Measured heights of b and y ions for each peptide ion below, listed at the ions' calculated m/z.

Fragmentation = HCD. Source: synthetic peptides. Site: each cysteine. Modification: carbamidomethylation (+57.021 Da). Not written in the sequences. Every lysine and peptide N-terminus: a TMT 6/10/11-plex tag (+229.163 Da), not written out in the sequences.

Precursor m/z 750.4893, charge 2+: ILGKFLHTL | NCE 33
mz: 233.150; rel_int: 2; label: y2
mz: 343.254; rel_int: 31; label: b1
mz: 370.208; rel_int: 18; label: y3
mz: 435.812; rel_int: 5; label: b4(2+)
mz: 456.338; rel_int: 16; label: b2
mz: 483.293; rel_int: 2; label: y4
mz: 509.347; rel_int: 15; label: b5(2+)
mz: 513.360; rel_int: 3; label: b3
mz: 565.889; rel_int: 39; label: b6(2+)
mz: 579.366; rel_int: 3; label: y8(2+)
mz: 630.361; rel_int: 2; label: y5
mz: 634.418; rel_int: 100; label: b7(2+)
mz: 684.942; rel_int: 41; label: b8(2+)
mz: 870.618; rel_int: 5; label: b4
mz: 987.619; rel_int: 2; label: y6
mz: 1017.686; rel_int: 8; label: b5
mz: 1044.640; rel_int: 9; label: y7
mz: 1130.770; rel_int: 11; label: b6
mz: 1157.724; rel_int: 15; label: y8

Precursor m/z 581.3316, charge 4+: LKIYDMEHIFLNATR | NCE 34
mz: 175.119; rel_int: 5; label: y1
mz: 347.204; rel_int: 2; label: y3
mz: 350.760; rel_int: 1; label: b2(2+)
mz: 407.302; rel_int: 3; label: b3(2+)
mz: 417.745; rel_int: 2; label: y7(2+)
mz: 461.247; rel_int: 15; label: y4
mz: 486.275; rel_int: 7; label: y8(2+)
mz: 488.833; rel_int: 2; label: b4(2+)
mz: 496.948; rel_int: 73; label: b8(3+)
mz: 534.642; rel_int: 15; label: b9(3+)
mz: 546.347; rel_int: 32; label: b5(2+)
mz: 574.331; rel_int: 28; label: y5
mz: 583.665; rel_int: 8; label: b10(3+)
mz: 611.867; rel_int: 15; label: b6(2+)
mz: 616.316; rel_int: 4; label: y10(2+)
mz: 621.360; rel_int: 3; label: b11(3+)
mz: 659.374; rel_int: 2; label: b12(3+)
mz: 676.388; rel_int: 100; label: b7(2+)
mz: 721.399; rel_int: 65; label: y6
mz: 744.918; rel_int: 29; label: b8(2+)
mz: 834.483; rel_int: 15; label: y7
mz: 971.542; rel_int: 1; label: y8
mz: 1351.770; rel_int: 1; label: b7

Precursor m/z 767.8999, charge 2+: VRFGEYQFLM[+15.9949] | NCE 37
mz: 166.053; rel_int: 29; label: y1
mz: 279.137; rel_int: 14; label: y2
mz: 329.239; rel_int: 2; label: b1
mz: 409.740; rel_int: 13; label: b5(2+)
mz: 426.206; rel_int: 2; label: y3
mz: 485.340; rel_int: 3; label: b2
mz: 491.271; rel_int: 10; label: b6(2+)
mz: 555.301; rel_int: 100; label: b7(2+)
mz: 628.835; rel_int: 51; label: b8(2+)
mz: 685.377; rel_int: 14; label: b9(2+)
mz: 689.430; rel_int: 2; label: b4
mz: 818.472; rel_int: 16; label: b5
mz: 981.536; rel_int: 14; label: b6
mz: 1109.594; rel_int: 35; label: b7
mz: 1256.662; rel_int: 13; label: b8
mz: 1369.747; rel_int: 2; label: b9

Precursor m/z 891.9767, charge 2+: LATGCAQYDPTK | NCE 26
mz: 343.254; rel_int: 11; label: b1
mz: 376.276; rel_int: 8; label: y1
mz: 414.291; rel_int: 9; label: b2
mz: 477.323; rel_int: 1; label: y2
mz: 515.339; rel_int: 7; label: b3
mz: 572.361; rel_int: 3; label: b4
mz: 574.376; rel_int: 100; label: y3
mz: 689.403; rel_int: 6; label: y4
mz: 732.391; rel_int: 4; label: b5
mz: 803.428; rel_int: 4; label: b6
mz: 852.466; rel_int: 5; label: y5
mz: 931.487; rel_int: 6; label: b7
mz: 980.525; rel_int: 3; label: y6
mz: 1051.562; rel_int: 3; label: y7
mz: 1094.550; rel_int: 4; label: b8
mz: 1209.577; rel_int: 56; label: b9
mz: 1211.593; rel_int: 2; label: y8
mz: 1268.614; rel_int: 3; label: y9
mz: 1369.662; rel_int: 4; label: y10
mz: 1407.678; rel_int: 2; label: b11
mz: 1440.699; rel_int: 5; label: y11

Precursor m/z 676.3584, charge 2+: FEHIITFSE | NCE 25
mz: 148.060; rel_int: 12; label: y1
mz: 235.092; rel_int: 37; label: y2
mz: 378.716; rel_int: 49; label: b4(2+)
mz: 382.161; rel_int: 28; label: y3
mz: 435.258; rel_int: 42; label: b5(2+)
mz: 483.209; rel_int: 31; label: y4
mz: 485.782; rel_int: 100; label: b6(2+)
mz: 559.316; rel_int: 28; label: b7(2+)
mz: 596.293; rel_int: 12; label: y5
mz: 602.832; rel_int: 63; label: b8(2+)
mz: 643.340; rel_int: 31; label: b3
mz: 756.424; rel_int: 52; label: b4
mz: 869.508; rel_int: 63; label: b5
mz: 970.556; rel_int: 19; label: b6

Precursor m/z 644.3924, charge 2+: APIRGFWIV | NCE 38
mz: 118.086; rel_int: 7; label: y1
mz: 231.170; rel_int: 33; label: y2
mz: 301.207; rel_int: 100; label: b1
mz: 334.226; rel_int: 25; label: b4(2+)
mz: 362.737; rel_int: 8; label: b5(2+)
mz: 398.260; rel_int: 4; label: b2
mz: 436.271; rel_int: 20; label: b6(2+)
mz: 494.292; rel_int: 4; label: y8(2+)
mz: 511.344; rel_int: 20; label: b3
mz: 529.311; rel_int: 93; label: b7(2+)
mz: 585.853; rel_int: 53; label: b8(2+)
mz: 667.445; rel_int: 5; label: b4
mz: 777.441; rel_int: 4; label: y6
mz: 871.535; rel_int: 10; label: b6
mz: 987.577; rel_int: 77; label: y8
mz: 1057.615; rel_int: 16; label: b7

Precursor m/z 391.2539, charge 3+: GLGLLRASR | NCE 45
mz: 175.119; rel_int: 58; label: y1
mz: 245.148; rel_int: 2; label: y4(2+)
mz: 262.151; rel_int: 13; label: y2
mz: 287.192; rel_int: 60; label: b1
mz: 301.690; rel_int: 2; label: y5(2+)
mz: 333.188; rel_int: 32; label: y3
mz: 358.232; rel_int: 1; label: y6(2+)
mz: 386.743; rel_int: 5; label: y7(2+)
mz: 400.276; rel_int: 50; label: b2
mz: 420.287; rel_int: 2; label: b6(2+)
mz: 443.285; rel_int: 2; label: y8(2+)
mz: 457.297; rel_int: 100; label: b3
mz: 570.381; rel_int: 16; label: b4
mz: 683.465; rel_int: 3; label: b5

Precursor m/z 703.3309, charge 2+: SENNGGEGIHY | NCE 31
mz: 182.081; rel_int: 3; label: y1
mz: 317.202; rel_int: 3; label: b1
mz: 319.140; rel_int: 68; label: y2
mz: 432.224; rel_int: 3; label: y3
mz: 446.245; rel_int: 4; label: b2
mz: 489.246; rel_int: 6; label: y4
mz: 545.233; rel_int: 1; label: y10(2+)
mz: 560.288; rel_int: 5; label: b3
mz: 612.794; rel_int: 37; label: b10(2+)
mz: 674.331; rel_int: 8; label: b4
mz: 675.310; rel_int: 3; label: y6
mz: 731.352; rel_int: 8; label: b5
mz: 732.331; rel_int: 4; label: y7
mz: 788.374; rel_int: 10; label: b6
mz: 917.416; rel_int: 23; label: b7
mz: 974.438; rel_int: 100; label: b8
mz: 1087.522; rel_int: 100; label: b9